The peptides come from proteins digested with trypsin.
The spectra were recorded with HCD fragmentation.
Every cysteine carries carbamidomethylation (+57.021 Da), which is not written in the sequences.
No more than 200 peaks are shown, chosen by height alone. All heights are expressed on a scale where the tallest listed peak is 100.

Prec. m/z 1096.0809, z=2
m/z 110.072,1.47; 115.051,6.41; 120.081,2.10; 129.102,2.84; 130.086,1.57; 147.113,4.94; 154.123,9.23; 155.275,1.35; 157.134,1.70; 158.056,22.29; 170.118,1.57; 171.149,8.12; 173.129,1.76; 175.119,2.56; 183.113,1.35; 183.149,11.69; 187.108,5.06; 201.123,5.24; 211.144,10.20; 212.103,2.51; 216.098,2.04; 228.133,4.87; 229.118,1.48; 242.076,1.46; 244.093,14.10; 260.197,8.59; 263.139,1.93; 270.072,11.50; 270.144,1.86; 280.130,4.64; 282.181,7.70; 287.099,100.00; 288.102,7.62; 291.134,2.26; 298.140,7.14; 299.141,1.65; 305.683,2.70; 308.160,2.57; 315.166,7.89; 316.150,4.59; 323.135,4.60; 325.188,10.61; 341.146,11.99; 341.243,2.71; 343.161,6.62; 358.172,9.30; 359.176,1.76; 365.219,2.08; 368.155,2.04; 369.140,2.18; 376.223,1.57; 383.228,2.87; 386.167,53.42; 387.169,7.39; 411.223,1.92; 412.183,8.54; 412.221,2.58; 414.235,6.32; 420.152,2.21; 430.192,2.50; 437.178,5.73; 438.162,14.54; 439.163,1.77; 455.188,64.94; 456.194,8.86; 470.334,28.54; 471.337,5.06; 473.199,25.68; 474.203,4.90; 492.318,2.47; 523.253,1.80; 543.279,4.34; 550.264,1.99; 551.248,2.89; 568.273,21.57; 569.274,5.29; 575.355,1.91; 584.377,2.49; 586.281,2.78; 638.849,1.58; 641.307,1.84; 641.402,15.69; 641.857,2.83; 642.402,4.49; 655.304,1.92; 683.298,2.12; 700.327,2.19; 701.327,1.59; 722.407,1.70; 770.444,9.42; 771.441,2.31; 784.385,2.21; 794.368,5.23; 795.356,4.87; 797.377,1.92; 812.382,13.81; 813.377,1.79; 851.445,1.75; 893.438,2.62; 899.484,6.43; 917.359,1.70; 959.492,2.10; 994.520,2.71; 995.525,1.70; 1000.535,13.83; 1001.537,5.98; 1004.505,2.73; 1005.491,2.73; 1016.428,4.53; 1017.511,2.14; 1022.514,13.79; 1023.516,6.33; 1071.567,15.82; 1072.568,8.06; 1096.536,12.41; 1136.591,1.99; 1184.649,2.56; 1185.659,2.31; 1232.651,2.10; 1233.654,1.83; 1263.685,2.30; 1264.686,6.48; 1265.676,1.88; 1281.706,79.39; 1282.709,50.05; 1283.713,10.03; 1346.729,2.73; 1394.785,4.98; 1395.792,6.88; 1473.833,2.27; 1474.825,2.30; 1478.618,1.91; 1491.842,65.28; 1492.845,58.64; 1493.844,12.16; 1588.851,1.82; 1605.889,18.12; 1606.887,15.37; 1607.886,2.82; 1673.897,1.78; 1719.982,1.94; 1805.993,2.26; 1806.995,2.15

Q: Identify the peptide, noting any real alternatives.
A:
1. [+43.0058]-NEVSLNPLPLATEEGNPLLK: good

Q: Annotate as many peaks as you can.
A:
129.102,y1-H2O
130.086,y1-NH3
147.113,y1
158.056,b1
173.129,int SL-CO
183.113,int SL-H2O
183.149,int PL-CO
187.108,int VS
201.123,int SL
211.144,int PL
212.103,int NP
228.133,int LN
229.118,int EV
260.197,y2
270.072,b2-NH3
282.181,int PLA
287.099,b2
288.102,b2 isotope
298.140,int EVS-H2O
299.141,int EVS-H2O isotope
315.166,int SLN
316.150,int EVS
325.188,int LNP
358.172,a3
359.176,a3 isotope
368.155,b3-H2O
369.140,b3-NH3
383.228,int PLAT
386.167,b3
387.169,b3 isotope
412.221,int SLNP
414.235,int VSLN
455.188,b4-H2O
456.194,b4-H2O isotope
470.334,y4
471.337,y4 isotope
473.199,b4
474.203,b4 isotope
492.318,int PLPLA
568.273,b5-H2O
569.274,b5-H2O isotope
584.377,y5
586.281,b5
641.402,y6
642.402,y6 isotope
683.298,b6-NH3
700.327,b6
701.327,b6 isotope
770.444,y7
771.441,y7 isotope
797.377,b7
893.438,b8-NH3
899.484,y8
1000.535,y9
1001.537,y9 isotope
1071.567,y10
1072.568,y10 isotope
1184.649,y11
1185.659,y11 isotope
1263.685,y12-H2O
1264.686,y12-NH3
1281.706,y12
1282.709,y12 isotope
1283.713,y12 2nd isotope
1394.785,y13
1395.792,y13 isotope
1473.833,y14-H2O
1474.825,y14-NH3
1491.842,y14
1492.845,y14 isotope
1493.844,y14 2nd isotope
1588.851,y15-NH3
1605.889,y15
1606.887,y15 isotope
1607.886,y15 2nd isotope
1805.993,y17
1806.995,y17 isotope

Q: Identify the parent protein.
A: Neutral amino acid transporter B(0) (Slc1a5, P51912), residues 515 to 534.

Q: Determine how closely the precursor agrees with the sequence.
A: Error -2.7 ppm vs. calculated m/z 1096.0839.